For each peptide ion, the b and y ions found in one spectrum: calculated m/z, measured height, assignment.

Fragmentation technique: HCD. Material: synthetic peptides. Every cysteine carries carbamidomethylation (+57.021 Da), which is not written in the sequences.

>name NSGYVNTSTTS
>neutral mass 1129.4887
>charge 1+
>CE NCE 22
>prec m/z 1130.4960
mz, I (%), Ion
202.082, 4.0, b_2
259.104, 8.0, b_3
308.145, 1.0, y_3
395.177, 5.0, y_4
422.167, 44.0, b_4
496.225, 7.0, y_5
521.235, 55.0, b_5
610.268, 100.0, y_6
635.278, 51.0, b_6
709.336, 53.0, y_7
736.326, 85.0, b_7
823.358, 40.0, b_8
872.400, 11.0, y_8
924.406, 43.0, b_9
929.421, 25.0, y_9
1016.453, 15.0, y_10
1025.453, 58.0, b_10
//

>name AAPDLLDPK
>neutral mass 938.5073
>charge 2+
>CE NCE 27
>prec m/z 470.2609
mz, I (%), Ion
143.081, 12.0, b_2
147.113, 3.0, y_1
244.166, 100.0, y_2
359.193, 2.0, y_3
399.224, 58.0, y_7^2+
434.742, 2.0, y_8^2+
472.277, 3.0, y_4
585.361, 6.0, y_5
700.388, 8.0, y_6
797.440, 31.0, y_7
//

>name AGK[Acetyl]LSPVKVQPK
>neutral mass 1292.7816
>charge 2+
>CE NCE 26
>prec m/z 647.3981
mz, I (%), Ion
147.113, 10.0, y_1
244.166, 78.0, y_2
299.171, 100.0, b_3
372.224, 4.0, y_3
412.255, 20.0, b_4
441.774, 5.0, y_8^2+
471.293, 5.0, y_4
498.316, 5.0, y_9^2+
499.287, 19.0, b_5
583.369, 15.0, y_10^2+
599.388, 4.0, y_5
611.880, 18.0, y_11^2+
795.509, 72.0, y_7
882.541, 88.0, y_8
922.572, 13.0, b_9
995.625, 42.0, y_9
1050.631, 63.0, b_10
//

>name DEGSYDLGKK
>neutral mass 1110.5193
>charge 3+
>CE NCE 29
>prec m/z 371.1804
mz, I (%), Ion
147.113, 33.0, y_1
166.618, 3.0, y_3^2+
223.160, 24.0, y_4^2+
245.077, 36.0, b_2
275.208, 14.0, y_2
280.674, 10.0, y_5^2+
302.098, 6.0, b_3
332.229, 69.0, y_3
362.205, 46.0, y_6^2+
389.130, 3.0, b_4
405.721, 29.0, y_7^2+
434.232, 26.0, y_8^2+
445.313, 72.0, y_4
560.340, 100.0, y_5
723.404, 49.0, y_6
810.436, 2.0, y_7
//

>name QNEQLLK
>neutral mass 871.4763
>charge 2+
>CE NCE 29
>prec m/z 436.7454
mz, I (%), Ion
147.113, 100.0, y_1
243.109, 2.0, b_2
260.197, 43.0, y_2
372.151, 11.0, b_3
373.281, 21.0, y_3
501.340, 12.0, y_4
630.382, 20.0, y_5
726.378, 3.0, b_6
744.425, 15.0, y_6
//

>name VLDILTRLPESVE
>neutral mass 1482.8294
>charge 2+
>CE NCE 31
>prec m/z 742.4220
mz, I (%), Ion
148.060, 73.0, y_1
213.160, 52.0, b_2
247.129, 37.0, y_2
328.187, 100.0, b_3
441.271, 29.0, b_4
560.256, 48.0, y_5
673.340, 24.0, y_6
811.504, 56.0, b_7
829.441, 27.0, y_7
924.588, 74.0, b_8
930.489, 72.0, y_8
1043.573, 73.0, y_9
1150.683, 24.0, b_10
1156.657, 22.0, y_10
1237.715, 24.0, b_11
1271.684, 80.0, y_11
1336.783, 12.0, b_12
//

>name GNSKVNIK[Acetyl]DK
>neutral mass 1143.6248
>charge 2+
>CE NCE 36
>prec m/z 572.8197
mz, I (%), Ion
147.113, 39.0, y_1
172.072, 32.0, b_2
259.104, 9.0, b_3
262.140, 47.0, y_2
387.199, 3.0, b_4
432.245, 76.0, y_3
443.771, 12.0, y_7^2+
486.267, 21.0, b_5
487.287, 26.0, y_8^2+
544.309, 7.0, y_9^2+
545.329, 29.0, y_4
600.310, 10.0, b_6
659.372, 77.0, y_5
713.394, 18.0, b_7
758.441, 100.0, y_6
886.536, 17.0, y_7
973.568, 21.0, y_8
//

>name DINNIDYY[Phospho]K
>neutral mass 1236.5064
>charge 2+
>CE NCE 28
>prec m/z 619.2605
mz, I (%), Ion
147.113, 5.0, y_1
229.118, 28.0, b_2
343.161, 14.0, b_3
390.142, 32.0, y_2
457.204, 20.0, b_4
505.205, 5.0, y_7^2+
553.206, 38.0, y_3
561.747, 1.0, y_8^2+
570.288, 9.0, b_5
668.233, 100.0, y_4
781.317, 41.0, y_5
895.360, 34.0, y_6
1009.403, 77.0, y_7
//

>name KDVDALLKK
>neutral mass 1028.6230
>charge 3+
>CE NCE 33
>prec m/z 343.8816
mz, I (%), Ion
147.113, 58.1, y_1
194.650, 6.5, y_3^2+
244.129, 32.2, b_2
251.192, 6.5, y_4^2+
275.208, 100.0, y_2
286.710, 6.5, y_5^2+
343.198, 45.2, b_3
388.292, 90.3, y_3
451.271, 3.2, y_8^2+
458.225, 48.4, b_4
501.376, 25.8, y_4
529.262, 35.5, b_5
572.413, 16.1, y_5
642.346, 3.2, b_6
687.440, 35.5, y_6
//